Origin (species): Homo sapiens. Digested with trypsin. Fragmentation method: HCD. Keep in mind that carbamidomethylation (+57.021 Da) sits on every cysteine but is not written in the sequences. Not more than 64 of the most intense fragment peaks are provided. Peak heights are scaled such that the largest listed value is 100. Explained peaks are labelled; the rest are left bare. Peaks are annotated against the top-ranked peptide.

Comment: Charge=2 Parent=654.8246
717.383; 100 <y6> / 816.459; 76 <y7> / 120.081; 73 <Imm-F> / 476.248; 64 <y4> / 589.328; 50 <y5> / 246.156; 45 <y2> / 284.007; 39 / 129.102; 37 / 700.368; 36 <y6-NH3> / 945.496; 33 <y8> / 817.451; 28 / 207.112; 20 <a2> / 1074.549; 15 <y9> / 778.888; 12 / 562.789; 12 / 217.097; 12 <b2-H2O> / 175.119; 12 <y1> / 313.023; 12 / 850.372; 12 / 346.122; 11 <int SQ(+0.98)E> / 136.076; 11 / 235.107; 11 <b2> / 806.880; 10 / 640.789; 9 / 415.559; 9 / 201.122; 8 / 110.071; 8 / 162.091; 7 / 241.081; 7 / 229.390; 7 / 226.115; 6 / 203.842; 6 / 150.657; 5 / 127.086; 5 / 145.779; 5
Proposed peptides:
* FSQ(+0.98)EVQITEAR	99%
Formula: C56H89N15O21 | Bond coverage: 8 of 10 | Protein match: Ribonucleoside-diphosphate reductase subunit M2 (RRM2, P31350) | Residues: 149-159 | Observed mass: 1307.635 Da | Order not fixed by the main ion series: F1-S2, T8-E9